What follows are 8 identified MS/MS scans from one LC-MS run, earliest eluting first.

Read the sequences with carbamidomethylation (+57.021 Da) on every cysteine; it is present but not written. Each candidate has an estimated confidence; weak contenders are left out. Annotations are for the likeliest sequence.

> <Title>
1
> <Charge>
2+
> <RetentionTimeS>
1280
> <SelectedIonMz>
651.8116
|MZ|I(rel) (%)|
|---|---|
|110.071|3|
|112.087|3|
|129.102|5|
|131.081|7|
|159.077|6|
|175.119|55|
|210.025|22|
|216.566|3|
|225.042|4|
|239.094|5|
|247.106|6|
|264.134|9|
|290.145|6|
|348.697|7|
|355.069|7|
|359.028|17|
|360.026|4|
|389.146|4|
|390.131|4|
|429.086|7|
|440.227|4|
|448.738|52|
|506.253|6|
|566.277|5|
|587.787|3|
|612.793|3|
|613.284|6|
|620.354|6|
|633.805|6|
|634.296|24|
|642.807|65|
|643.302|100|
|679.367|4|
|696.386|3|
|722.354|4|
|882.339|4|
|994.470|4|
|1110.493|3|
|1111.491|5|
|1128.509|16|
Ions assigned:
| m/z | ion |
|---|---|
| 175.12 | y1 +R |
| 290.15 | y2 +D |
| 696.39 | y5 +LHR |
| 348.70 | y5++ |
| 448.74 | y7++ +AE |
| 506.25 | y8++ +D |
| 587.79 | y9++ +Y |
| 1128.51 | b9 |
| 566.28 | y4-NH3 |
| 679.37 | y5-NH3 |
| 440.23 | y7-NH3++ |
| 994.47 | y8-NH3 |
| 389.15 | b3-H2O |
| 390.13 | b3-NH3 |
| 1110.49 | b9-H2O |
| 1111.49 | b9-NH3 |
| 264.13 | a2 |
| 642.81 | prec-H2O++ |
| 643.30 | prec-NH3++ |
| 110.07 | H immonium |
| 112.09 | R-NH3 immonium |
Peptide: QYDAELHRDR (99%)
Precursor error: -2.0 ppm

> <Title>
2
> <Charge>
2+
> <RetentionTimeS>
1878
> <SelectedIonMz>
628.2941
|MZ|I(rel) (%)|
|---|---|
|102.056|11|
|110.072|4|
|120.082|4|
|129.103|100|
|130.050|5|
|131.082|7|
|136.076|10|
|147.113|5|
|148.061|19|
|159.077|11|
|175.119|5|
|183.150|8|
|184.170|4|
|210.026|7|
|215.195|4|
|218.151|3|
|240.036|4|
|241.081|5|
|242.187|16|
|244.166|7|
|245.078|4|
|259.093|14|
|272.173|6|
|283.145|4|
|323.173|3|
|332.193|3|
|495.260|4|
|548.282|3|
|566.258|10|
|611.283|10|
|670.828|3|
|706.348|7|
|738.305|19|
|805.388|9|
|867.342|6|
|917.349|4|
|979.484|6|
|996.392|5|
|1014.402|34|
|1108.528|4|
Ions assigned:
| m/z | ion |
|---|---|
| 148.06 | y1 +E |
| 917.35 | y10 |
| 1014.40 | y11 +P |
| 242.19 | b2 +LK |
| 979.48 | b11 |
| 1108.53 | b12 +E |
| 130.05 | y1-H2O |
| 259.09 | y2-H2O |
| 996.39 | y11-H2O |
| 323.17 | int(PPGA) |
| 102.06 | E immonium |
Peptide: LKPPGAGADGDEE (90%)
Precursor error: +0.7 ppm

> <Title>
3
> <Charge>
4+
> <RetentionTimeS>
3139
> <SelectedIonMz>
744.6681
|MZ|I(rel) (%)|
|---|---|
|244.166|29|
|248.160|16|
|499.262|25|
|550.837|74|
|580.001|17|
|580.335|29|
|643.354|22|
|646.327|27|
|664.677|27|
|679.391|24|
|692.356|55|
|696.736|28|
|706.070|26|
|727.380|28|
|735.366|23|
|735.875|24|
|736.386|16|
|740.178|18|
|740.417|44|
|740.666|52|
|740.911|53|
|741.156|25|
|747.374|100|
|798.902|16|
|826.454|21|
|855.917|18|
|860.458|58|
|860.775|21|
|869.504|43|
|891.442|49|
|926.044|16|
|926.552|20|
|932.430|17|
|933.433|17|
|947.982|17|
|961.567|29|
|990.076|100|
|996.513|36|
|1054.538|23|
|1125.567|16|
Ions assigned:
| m/z | ion |
|---|---|
| 646.33 | y5 |
| 747.37 | y6 +T |
| 860.46 | y7 +L |
| 499.26 | y8++ +H |
| 1054.54 | y9 +G |
| 1125.57 | y10 +A |
| 869.50 | b15++ |
| 580.00 | b15+++ |
| 926.04 | b16++ +I |
| 961.57 | b17++ +A |
| 990.08 | b18++ +G |
| 706.07 | b19+++ +H |
| 643.35 | b5-H2O |
| 740.42 | prec-NH3++++ |
| 580.34 | b15+++ iso1 |
| 740.67 | prec-NH3++++ iso1 |
| 740.91 | prec-NH3++++ iso2 |
| 741.16 | prec-NH3++++ iso3 |
| 926.55 | b16++ iso1 |
Peptide: LRYVEVKHGRIAMLAIAGHLTQQNTR (90%)
Precursor error: +1.1 ppm

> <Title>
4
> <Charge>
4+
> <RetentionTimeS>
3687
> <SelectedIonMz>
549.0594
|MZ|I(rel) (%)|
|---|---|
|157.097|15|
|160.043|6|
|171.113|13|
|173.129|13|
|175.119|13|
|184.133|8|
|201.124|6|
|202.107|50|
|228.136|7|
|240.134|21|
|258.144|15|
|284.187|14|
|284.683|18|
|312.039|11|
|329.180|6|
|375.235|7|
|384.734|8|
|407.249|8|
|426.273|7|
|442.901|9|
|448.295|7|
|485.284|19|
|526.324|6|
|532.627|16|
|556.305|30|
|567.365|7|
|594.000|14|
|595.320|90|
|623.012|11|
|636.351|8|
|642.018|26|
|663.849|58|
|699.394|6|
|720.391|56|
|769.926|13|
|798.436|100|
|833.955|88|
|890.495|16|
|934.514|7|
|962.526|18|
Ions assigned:
| m/z | ion |
|---|---|
| 175.12 | y1 +R |
| 375.24 | y3 +SI |
| 595.32 | y10++ |
| 663.85 | y11++ +H |
| 442.90 | y11+++ |
| 720.39 | y12++ +I |
| 769.93 | y13++ +V |
| 798.44 | y14++ +G |
| 532.63 | y14+++ |
| 833.96 | y15++ +A |
| 556.31 | y15+++ |
| 890.50 | y16++ +L |
| 594.00 | y16+++ |
| 623.01 | y17+++ +S |
| 962.53 | y18++ +G |
| 642.02 | y18+++ |
| 157.10 | b2 +VG |
| 171.11 | int(GL) |
| 173.13 | int(SL-CO) |
| 201.12 | int(SL) |
| 228.14 | int(GLG) |
| 240.13 | int(LGS-H2O) |
| 258.14 | int(LGS) |
| 329.18 | int(GSLA) |
Peptide: VGLGSLAGVIHPYPTRAESIR (99%)
Precursor error: +0.9 ppm

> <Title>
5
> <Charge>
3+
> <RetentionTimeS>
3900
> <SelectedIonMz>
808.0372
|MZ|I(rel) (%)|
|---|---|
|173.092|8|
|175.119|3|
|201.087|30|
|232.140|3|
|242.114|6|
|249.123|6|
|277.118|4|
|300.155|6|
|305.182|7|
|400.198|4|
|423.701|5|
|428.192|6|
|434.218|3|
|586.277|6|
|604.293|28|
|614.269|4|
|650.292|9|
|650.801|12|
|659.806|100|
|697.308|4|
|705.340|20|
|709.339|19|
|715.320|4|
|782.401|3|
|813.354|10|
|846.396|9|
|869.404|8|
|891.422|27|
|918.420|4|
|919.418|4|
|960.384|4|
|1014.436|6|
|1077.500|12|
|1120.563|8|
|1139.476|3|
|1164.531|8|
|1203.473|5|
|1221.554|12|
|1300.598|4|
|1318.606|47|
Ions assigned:
| m/z | ion |
|---|---|
| 175.12 | y1 +R |
| 232.14 | y2 +G |
| 434.22 | y4 +MA |
| 650.29 | y6 +SE |
| 813.35 | y7 +Y |
| 960.38 | y8 +M[Oxidation] |
| 1203.47 | y10 +DQ |
| 1120.56 | b10 |
| 1139.48 | y10-CH4SO |
Peptide: EYRDLTLTGAVDQM[Oxidation]YSEMAGR (90%)
Precursor error: -1.8 ppm

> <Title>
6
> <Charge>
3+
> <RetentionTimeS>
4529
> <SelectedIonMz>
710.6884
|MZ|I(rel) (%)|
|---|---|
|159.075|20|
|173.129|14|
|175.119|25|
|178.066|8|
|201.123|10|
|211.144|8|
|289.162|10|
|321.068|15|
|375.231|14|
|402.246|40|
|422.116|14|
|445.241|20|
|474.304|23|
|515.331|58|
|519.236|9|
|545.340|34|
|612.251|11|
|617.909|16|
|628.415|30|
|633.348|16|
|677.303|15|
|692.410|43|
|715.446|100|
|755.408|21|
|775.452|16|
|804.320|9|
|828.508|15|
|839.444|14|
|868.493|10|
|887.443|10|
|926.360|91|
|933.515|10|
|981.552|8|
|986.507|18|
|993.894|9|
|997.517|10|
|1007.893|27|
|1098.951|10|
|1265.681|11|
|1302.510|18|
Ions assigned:
| m/z | ion |
|---|---|
| 175.12 | y1 +R |
| 375.23 | y3 +SL |
| 474.30 | y4 +V |
| 545.34 | y5 +A |
| 692.41 | y6 +F |
| 839.44 | y7 +M[Oxidation] |
| 997.52 | y9 +GT |
| 159.08 | b2 +SA |
| 677.30 | b6 |
| 887.44 | b8 +PI |
| 986.51 | b9 +V |
| 933.52 | y9-CH4SO |
| 519.24 | int(SFFH) |
Peptide: SASFFHPIVM[Oxidation]GTM[Oxidation]FAVSLR (99%)
Precursor error: -0.2 ppm

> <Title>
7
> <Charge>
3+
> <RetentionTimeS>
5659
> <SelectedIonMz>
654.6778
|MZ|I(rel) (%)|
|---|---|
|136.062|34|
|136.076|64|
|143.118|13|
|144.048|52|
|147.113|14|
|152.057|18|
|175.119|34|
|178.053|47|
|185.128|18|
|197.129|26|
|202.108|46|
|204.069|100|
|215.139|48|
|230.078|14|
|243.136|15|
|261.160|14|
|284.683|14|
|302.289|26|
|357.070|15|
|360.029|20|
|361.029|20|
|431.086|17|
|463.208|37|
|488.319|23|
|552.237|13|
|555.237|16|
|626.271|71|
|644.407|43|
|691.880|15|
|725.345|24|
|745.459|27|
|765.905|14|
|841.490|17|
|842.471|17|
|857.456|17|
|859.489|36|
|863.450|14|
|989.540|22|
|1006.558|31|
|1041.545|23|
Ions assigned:
| m/z | ion |
|---|---|
| 175.12 | y1 +R |
| 488.32 | y4 +SLI |
| 644.41 | y6 +GV |
| 745.46 | y7 +T |
| 859.49 | y8 +N |
| 1006.56 | y9 +F |
| 243.14 | b2 +EI |
| 841.49 | y8-H2O |
| 842.47 | y8-NH3 |
| 989.54 | y9-NH3 |
| 215.14 | a2 |
Peptide: EIELEDNIFNTGVSLIR (90%)
Precursor error: +0.5 ppm

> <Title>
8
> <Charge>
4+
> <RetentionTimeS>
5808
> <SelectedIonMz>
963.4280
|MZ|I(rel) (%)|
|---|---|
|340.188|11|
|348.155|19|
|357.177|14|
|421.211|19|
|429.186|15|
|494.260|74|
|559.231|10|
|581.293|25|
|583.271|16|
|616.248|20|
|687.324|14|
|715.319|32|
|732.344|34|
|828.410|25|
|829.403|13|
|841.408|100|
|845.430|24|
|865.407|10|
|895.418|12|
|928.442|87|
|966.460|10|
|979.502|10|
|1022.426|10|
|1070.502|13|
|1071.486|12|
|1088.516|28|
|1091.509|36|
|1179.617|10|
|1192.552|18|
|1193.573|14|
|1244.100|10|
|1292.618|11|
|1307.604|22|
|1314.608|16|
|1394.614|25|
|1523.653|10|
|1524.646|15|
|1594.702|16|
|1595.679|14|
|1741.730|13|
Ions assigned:
| m/z | ion |
|---|---|
| 494.26 | y4 |
| 581.29 | y5 +S |
| 841.41 | y7 +PY |
| 421.21 | y7++ |
| 928.44 | y8 +S |
| 1091.51 | y9 +Y |
| 1192.55 | y10 +T |
| 1394.61 | y12 +SD |
| 1523.65 | y13 +E |
| 1594.70 | y14 +A |
| 429.19 | b3 +QNW |
| 732.34 | b6 +FGV |
| 845.43 | b7 +I |
| 1088.52 | b10 +GAD |
| 1314.61 | b12 +PE |
| 559.23 | b4-NH3 |
| 616.25 | b5-NH3 |
| 715.32 | b6-NH3 |
| 828.41 | b7-NH3 |
| 1070.50 | b10-H2O |
| 1071.49 | b10-NH3 |
| 340.19 | int(PEL) |
| 348.16 | int(FAE) |
| 357.18 | int(IGAD) |
| 1524.65 | y13 iso1 |
Peptide: QNWFGVIGADPELGGGM[Oxidation]SNYFAESDTYSPYSPYSK (90%)
Precursor error: +1.2 ppm

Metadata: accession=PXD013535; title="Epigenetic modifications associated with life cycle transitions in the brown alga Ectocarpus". The sample is from Ectocarpus siliculosus. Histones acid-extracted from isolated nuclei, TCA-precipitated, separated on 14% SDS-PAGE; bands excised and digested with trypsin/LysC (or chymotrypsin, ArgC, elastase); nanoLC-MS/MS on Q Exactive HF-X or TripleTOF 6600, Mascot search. Sample details: strain: Ec32; material: histones from isolated nuclei; extract: acid-extracted histones, SDS-PAGE gel band, protease digest. The peptides result from digestion with trypsin. MS/MS on Q Exactive HF-X, fragmentation by HCD.